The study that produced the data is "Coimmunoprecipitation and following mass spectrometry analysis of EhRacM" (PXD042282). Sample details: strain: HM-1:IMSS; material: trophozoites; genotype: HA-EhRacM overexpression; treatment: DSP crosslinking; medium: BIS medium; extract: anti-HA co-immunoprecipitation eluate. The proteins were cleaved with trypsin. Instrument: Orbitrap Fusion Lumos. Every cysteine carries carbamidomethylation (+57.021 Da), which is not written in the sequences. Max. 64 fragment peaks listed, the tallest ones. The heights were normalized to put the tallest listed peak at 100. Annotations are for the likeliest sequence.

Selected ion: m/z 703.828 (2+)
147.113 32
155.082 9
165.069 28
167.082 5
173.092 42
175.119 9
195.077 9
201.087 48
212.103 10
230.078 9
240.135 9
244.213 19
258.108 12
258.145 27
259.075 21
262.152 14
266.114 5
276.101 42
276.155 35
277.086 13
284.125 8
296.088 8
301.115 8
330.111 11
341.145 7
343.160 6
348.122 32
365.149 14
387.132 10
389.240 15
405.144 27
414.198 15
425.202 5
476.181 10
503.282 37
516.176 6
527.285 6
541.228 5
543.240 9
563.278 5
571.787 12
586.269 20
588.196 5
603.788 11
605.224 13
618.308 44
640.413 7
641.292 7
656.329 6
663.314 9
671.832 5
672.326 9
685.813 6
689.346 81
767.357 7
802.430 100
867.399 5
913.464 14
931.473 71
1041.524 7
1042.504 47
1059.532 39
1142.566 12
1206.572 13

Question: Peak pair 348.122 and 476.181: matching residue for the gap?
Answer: Peak-to-peak difference 128.059; matches glutamine (Q), residue mass 128.059.

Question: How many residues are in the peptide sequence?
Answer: It contains 12 residues.

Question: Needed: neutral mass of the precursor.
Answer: 1405.641 Da, where the mass equals 2 times (m/z − 1.00728).

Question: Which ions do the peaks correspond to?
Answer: 802.430 -> y7 | 689.346 -> y6 | 931.473 -> y8 | 201.087 -> b2 | 1042.504 -> y9-NH3 | 618.308 -> y5 | 173.092 -> a2 | 276.101 -> internal M(ox)Q | 1059.532 -> y9 | 503.282 -> y4 | 276.155 -> y2 | 147.113 -> y1 | 348.122 -> b3 | 405.144 -> internal EM(ox)Q | 258.145 -> y2-H2O | 259.075 -> internal EM(ox)-H2O | 389.240 -> y3 | 414.198 -> internal LADN | 913.464 -> y8-H2O | 1206.572 -> y10 | 605.224 -> b5 | 277.086 -> internal EM(ox) | 1142.566 -> y10-CH4SO | 571.787 -> y10-CH4SO++ | 258.108 -> internal QE | 603.788 -> y10++ | 330.111 -> b3-H2O | 476.181 -> b4 | 387.132 -> internal EM(ox)Q-H2O | 672.326 -> y6-NH3 | 230.078 -> internal DN | 284.125 -> b3-CH4SO | 301.115 -> internal ADN | 1041.524 -> y9-H2O | 343.160 -> internal DNI | 671.832 -> prec-CH4SO++ | 588.196 -> b5-NH3 | 541.228 -> b5-CH4SO

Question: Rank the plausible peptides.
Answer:
#1 AEM(ox)QELADNIEK (prob. 0.99)

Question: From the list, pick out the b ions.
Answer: b2, b3, b4 and b5.